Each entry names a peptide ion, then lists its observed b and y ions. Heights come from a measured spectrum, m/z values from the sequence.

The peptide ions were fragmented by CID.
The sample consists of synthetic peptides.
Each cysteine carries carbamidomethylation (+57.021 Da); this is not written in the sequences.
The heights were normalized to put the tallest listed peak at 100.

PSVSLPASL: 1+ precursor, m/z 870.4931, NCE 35
peak 284.16 2 (b3+)
peak 290.17 2 (y3+)
peak 371.19 6 (b4+)
peak 387.22 100 (y4+)
peak 484.28 57 (b5+)
peak 500.31 14 (y5+)
peak 581.33 5 (b6+)
peak 587.34 5 (y6+)
peak 652.37 12 (b7+)
peak 686.41 5 (y7+)
peak 739.40 26 (b8+)
peak 773.44 1 (y8+)

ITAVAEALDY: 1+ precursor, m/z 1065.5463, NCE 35
peak 297.11 1 (y2+)
peak 385.24 3 (b4+)
peak 410.19 1 (y3+)
peak 456.28 6 (b5+)
peak 481.23 1 (y4+)
peak 585.32 10 (b6+)
peak 610.27 7 (y5+)
peak 656.36 52 (b7+)
peak 681.31 8 (y6+)
peak 769.45 66 (b8+)
peak 780.38 4 (y7+)
peak 851.41 4 (y8+)
peak 884.47 100 (b9+)
peak 952.46 1 (y9+)

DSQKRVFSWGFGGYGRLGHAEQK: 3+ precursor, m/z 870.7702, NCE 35
peak 275.17 1 (y2+)
peak 308.16 1 (b5++)
peak 331.12 1 (b3+)
peak 335.17 1 (y6++)
peak 404.21 1 (y3+)
peak 431.23 1 (b7++)
peak 459.22 2 (b4+)
peak 475.25 4 (y4+)
peak 498.27 2 (y9++)
peak 567.79 4 (b9++)
peak 579.80 2 (y10++)
peak 596.30 2 (b10++)
peak 608.32 2 (y11++)
peak 612.31 3 (y5+)
peak 615.32 6 (b5+)
peak 669.33 8 (y6+)
peak 698.34 4 (b12++)
peak 710.36 4 (y13++)
peak 714.39 4 (b6+)
peak 726.85 3 (b13++)
peak 738.87 8 (y14++)
peak 782.42 5 (y7+)
peak 808.39 11 (b14++)
peak 831.91 100 (y15++)
peak 836.90 6 (b15++)
peak 861.46 41 (b7+)
peak 875.43 1 (y16++)
peak 914.95 8 (b16++)
peak 938.52 3 (y8+)
peak 948.49 4 (b8+)
peak 948.96 4 (y17++)
peak 971.49 5 (b17++)
peak 995.54 6 (y9+)
peak 998.49 8 (y18++)
peak 1000.00 10 (b18++)
peak 1068.53 15 (b19++)
peak 1076.55 6 (y19++)
peak 1104.05 18 (b20++)
peak 1134.57 3 (b9+)
peak 1140.59 4 (y20++)
peak 1158.60 6 (y10+)
peak 1168.57 27 (b21++)
peak 1191.59 5 (b10+)
peak 1204.62 3 (y21++)
peak 1215.62 5 (y11+)
peak 1232.60 17 (b22++)
peak 1248.14 1 (y22++)
peak 1272.64 5 (y12+)
peak 1338.66 3 (b11+)
peak 1395.68 1 (b12+)
peak 1419.71 1 (y13+)
peak 1452.70 1 (b13+)
peak 1476.73 2 (y14+)
peak 1672.79 1 (b15+)

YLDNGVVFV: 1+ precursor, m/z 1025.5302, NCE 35
peak 364.22 1 (y3+)
peak 392.18 9 (b3+)
peak 463.29 1 (y4+)
peak 506.22 6 (b4+)
peak 520.31 2 (y5+)
peak 563.25 7 (b5+)
peak 634.36 16 (y6+)
peak 662.31 53 (b6+)
peak 749.38 9 (y7+)
peak 761.38 98 (b7+)
peak 862.47 3 (y8+)
peak 908.45 100 (b8+)

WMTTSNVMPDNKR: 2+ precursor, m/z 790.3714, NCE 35
peak 303.21 2 (y2+)
peak 318.13 3 (b2+)
peak 380.69 1 (y6++)
peak 417.26 18 (y3+)
peak 419.17 5 (b3+)
peak 430.23 1 (y7++)
peak 487.25 2 (y8++)
peak 520.22 1 (b4+)
peak 530.76 5 (y9++)
peak 532.28 3 (y4+)
peak 581.29 8 (y10++)
peak 607.25 1 (b5+)
peak 629.34 100 (y5+)
peak 631.81 51 (y11++)
peak 697.33 15 (y12++)
peak 703.32 4 (b12++)
peak 721.30 2 (b6+)
peak 760.38 75 (y6+)
peak 820.37 11 (b7+)
peak 859.45 21 (y7+)
peak 951.41 12 (b8+)
peak 973.49 20 (y8+)
peak 1048.46 1 (b9+)
peak 1060.52 23 (y9+)
peak 1161.57 14 (y10+)
peak 1163.49 9 (b10+)
peak 1262.62 23 (y11+)
peak 1277.53 1 (b11+)
peak 1393.66 1 (y12+)
peak 1405.62 4 (b12+)

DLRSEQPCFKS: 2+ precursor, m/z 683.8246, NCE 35
peak 229.12 1 (b2+)
peak 234.14 2 (y2+)
peak 301.15 1 (b5++)
peak 365.18 1 (b6++)
peak 381.21 3 (y3+)
peak 385.22 3 (b3+)
peak 413.71 1 (b7++)
peak 448.20 2 (y7++)
peak 472.25 1 (b4+)
peak 491.72 1 (y8++)
peak 493.72 4 (b8++)
peak 541.24 2 (y4+)
peak 567.26 5 (b9++)
peak 569.77 4 (y9++)
peak 601.29 14 (b5+)
peak 626.31 100 (y10++)
peak 631.30 4 (b10++)
peak 638.30 26 (y5+)
peak 729.35 59 (b6+)
peak 766.36 2 (y6+)
peak 826.41 2 (b7+)
peak 895.40 5 (y7+)
peak 982.43 3 (y8+)
peak 986.44 18 (b8+)
peak 1133.50 32 (b9+)
peak 1138.53 1 (y9+)
peak 1251.61 1 (y10+)
peak 1261.60 1 (b10+)

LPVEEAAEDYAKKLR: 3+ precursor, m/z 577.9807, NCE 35
peak 175.12 2 (y1+)
peak 208.65 1 (y3++)
peak 211.14 7 (b2+)
peak 272.70 5 (y4++)
peak 288.20 3 (y2+)
peak 308.22 2 (y5++)
peak 310.21 3 (b3+)
peak 389.75 37 (y6++)
peak 416.30 11 (y3+)
peak 439.26 6 (b4+)
peak 447.26 16 (y7++)
peak 511.79 4 (y8++)
peak 544.39 9 (y4+)
peak 547.30 10 (y9++)
peak 568.30 4 (b5+)
peak 582.82 9 (y10++)
peak 615.43 7 (y5+)
peak 639.33 6 (b6+)
peak 647.34 37 (y11++)
peak 658.82 1 (b12++)
peak 710.37 2 (b7+)
peak 711.86 95 (y12++)
peak 722.87 1 (b13++)
peak 761.40 100 (y13++)
peak 778.49 6 (y6+)
peak 779.41 5 (b14++)
peak 809.93 45 (y14++)
peak 839.41 4 (b8+)
peak 893.52 4 (y7+)
peak 954.44 11 (b9+)
peak 1022.56 2 (y8+)
peak 1093.60 1 (y9+)
peak 1117.50 1 (b10+)
peak 1164.64 1 (y10+)
peak 1188.54 1 (b11+)
peak 1293.68 1 (y11+)
peak 1316.64 1 (b12+)
peak 1422.72 1 (y12+)
peak 1444.73 1 (b13+)

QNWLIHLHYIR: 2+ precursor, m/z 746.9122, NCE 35
peak 243.11 3 (b2+)
peak 288.20 5 (y2+)
peak 351.21 1 (y5++)
peak 419.74 5 (y6++)
peak 429.19 10 (b3+)
peak 451.27 23 (y3+)
peak 453.25 1 (b7++)
peak 476.28 4 (y7++)
peak 532.82 5 (y8++)
peak 542.27 8 (b4+)
peak 588.33 52 (y4+)
peak 603.31 1 (b9++)
peak 625.86 25 (y9++)
peak 655.36 7 (b5+)
peak 682.88 11 (y10++)
peak 701.41 36 (y5+)
peak 792.42 10 (b6+)
peak 838.47 100 (y6+)
peak 905.50 17 (b7+)
peak 951.55 45 (y7+)
peak 1042.56 8 (b8+)
peak 1064.64 20 (y8+)
peak 1205.62 3 (b9+)
peak 1250.72 9 (y9+)
peak 1318.71 6 (b10+)
peak 1364.76 1 (y10+)

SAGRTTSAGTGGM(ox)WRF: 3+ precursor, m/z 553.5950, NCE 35
peak 159.08 1 (b2+)
peak 166.09 5 (y1+)
peak 216.10 1 (b3+)
peak 237.13 1 (b5++)
peak 287.65 1 (b6++)
peak 322.19 13 (y2+)
peak 328.15 4 (y4++)
peak 331.17 2 (b7++)
peak 356.67 5 (y5++)
peak 366.69 8 (b8++)
peak 372.20 3 (b4+)
peak 385.18 17 (y6++)
peak 395.20 5 (b9++)
peak 435.70 17 (y7++)
peak 445.72 26 (b10++)
peak 464.21 14 (y8++)
peak 473.25 3 (b5+)
peak 474.23 15 (b11++)
peak 499.73 5 (y9++)
peak 502.74 6 (b12++)
peak 508.27 27 (y3+)
peak 543.25 4 (y10++)
peak 574.29 7 (b6+)
peak 576.26 12 (b13++)
peak 593.77 1 (y11++)
peak 644.29 1 (y12++)
peak 655.30 12 (y4+)
peak 661.33 15 (b7+)
peak 669.30 11 (b14++)
peak 712.32 40 (y5+)
peak 722.34 1 (y13++)
peak 732.36 39 (b8+)
peak 747.35 100 (b15++)
peak 750.85 18 (y14++)
peak 769.35 44 (y6+)
peak 786.37 2 (y15++)
peak 789.38 11 (b9+)
peak 870.39 5 (y7+)
peak 890.43 11 (b10+)
peak 927.41 6 (y8+)
peak 947.45 2 (b11+)
peak 998.45 1 (y9+)
peak 1004.48 1 (b12+)
peak 1085.48 1 (y10+)